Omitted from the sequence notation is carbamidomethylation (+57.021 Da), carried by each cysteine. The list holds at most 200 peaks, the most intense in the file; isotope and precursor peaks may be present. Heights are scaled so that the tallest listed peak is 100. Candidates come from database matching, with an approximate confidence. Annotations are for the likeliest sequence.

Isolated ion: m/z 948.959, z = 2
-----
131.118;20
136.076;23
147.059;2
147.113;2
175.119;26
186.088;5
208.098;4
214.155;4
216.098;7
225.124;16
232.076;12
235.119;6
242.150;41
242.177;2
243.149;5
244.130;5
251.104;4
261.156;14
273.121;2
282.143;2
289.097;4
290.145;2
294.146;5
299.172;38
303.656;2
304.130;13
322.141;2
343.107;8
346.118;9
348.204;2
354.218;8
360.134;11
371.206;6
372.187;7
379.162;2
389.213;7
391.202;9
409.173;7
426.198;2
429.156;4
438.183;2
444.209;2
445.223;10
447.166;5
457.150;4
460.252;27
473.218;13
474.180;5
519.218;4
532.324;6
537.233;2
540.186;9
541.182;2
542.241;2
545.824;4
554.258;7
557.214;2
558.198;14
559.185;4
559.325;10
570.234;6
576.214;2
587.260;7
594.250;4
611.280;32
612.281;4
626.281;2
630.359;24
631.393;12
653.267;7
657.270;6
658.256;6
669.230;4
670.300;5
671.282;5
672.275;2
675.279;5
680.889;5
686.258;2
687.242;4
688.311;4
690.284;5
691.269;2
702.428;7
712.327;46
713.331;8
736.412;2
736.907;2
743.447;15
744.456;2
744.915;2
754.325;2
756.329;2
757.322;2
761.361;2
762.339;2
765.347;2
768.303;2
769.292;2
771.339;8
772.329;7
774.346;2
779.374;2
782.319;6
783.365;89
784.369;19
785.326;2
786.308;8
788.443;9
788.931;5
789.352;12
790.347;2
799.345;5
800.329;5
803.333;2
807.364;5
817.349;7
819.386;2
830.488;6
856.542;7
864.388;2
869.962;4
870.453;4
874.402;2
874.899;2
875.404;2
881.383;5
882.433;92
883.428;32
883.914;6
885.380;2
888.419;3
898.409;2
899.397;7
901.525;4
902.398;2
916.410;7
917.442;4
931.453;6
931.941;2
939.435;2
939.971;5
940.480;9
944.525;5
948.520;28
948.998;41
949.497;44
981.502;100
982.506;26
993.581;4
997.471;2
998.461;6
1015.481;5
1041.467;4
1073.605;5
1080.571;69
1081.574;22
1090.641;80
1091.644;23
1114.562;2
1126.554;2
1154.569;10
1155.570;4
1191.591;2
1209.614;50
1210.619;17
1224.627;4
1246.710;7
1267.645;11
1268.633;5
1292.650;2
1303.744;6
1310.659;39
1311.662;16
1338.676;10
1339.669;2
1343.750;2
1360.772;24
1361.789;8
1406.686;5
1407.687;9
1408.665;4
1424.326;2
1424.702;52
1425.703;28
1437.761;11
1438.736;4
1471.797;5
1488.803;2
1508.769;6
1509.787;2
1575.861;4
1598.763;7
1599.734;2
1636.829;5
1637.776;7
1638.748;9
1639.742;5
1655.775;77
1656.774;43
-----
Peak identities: nothing assigned
Proposed peptides: no confident match
Observed mass: 1895.903 Da

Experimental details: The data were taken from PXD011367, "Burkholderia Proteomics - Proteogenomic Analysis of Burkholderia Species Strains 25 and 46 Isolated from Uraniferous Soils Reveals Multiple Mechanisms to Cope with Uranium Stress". Species of origin: Burkholderia sp. H5.7(2011). Sample conditions: strain: SRS-46; genome: SAMN08567954; material: cells; treatment: untreated (no uranium); dose: 0 µM uranium; time: 1 day; medium: 4 M medium with 0.04% yeast extract. Proteins were digested with trypsin. Instrument | Q Exactive.